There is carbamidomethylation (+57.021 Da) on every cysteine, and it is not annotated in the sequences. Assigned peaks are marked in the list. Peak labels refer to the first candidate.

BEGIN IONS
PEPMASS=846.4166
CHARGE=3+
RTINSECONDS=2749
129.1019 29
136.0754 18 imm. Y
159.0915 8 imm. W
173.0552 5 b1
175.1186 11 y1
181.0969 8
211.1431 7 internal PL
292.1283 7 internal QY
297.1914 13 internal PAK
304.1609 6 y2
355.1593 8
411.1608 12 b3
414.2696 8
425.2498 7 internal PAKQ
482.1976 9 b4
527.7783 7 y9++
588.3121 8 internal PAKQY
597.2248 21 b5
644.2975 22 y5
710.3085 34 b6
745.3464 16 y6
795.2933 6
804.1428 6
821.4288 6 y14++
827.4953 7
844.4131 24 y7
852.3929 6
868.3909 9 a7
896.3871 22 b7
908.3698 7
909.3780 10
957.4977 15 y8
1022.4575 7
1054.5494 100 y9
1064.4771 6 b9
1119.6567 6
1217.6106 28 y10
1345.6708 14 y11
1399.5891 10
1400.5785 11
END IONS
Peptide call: [Carbamyl]-ETHADLWPAKQYPLVTPNEER
Reliability: very strong, 99%
Alternative assignments: none in contention
Modifications: carbamylation on the N-terminus
Elemental formula: C113H169N31O36
Monoisotopic mass: 2536.2347 Da
Precursor mass error: -2.6 ppm
Cleavages seen: 16 of 20
Taxon: Homo sapiens
Stretches of unproven order: T2-H3, P8-A9, P17-E19

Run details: The biological source of the sample is Homo sapiens. Recorded for this sample: clinical group: histologically normal; time: fetal; material: testis; extract: basic reversed-phase peptide fractionation; method: basic reversed-phase fractionation, LTQ Orbitrap Elite; fraction: 07. Protein digestion was performed with trypsin. Precursor fragmentation: HCD.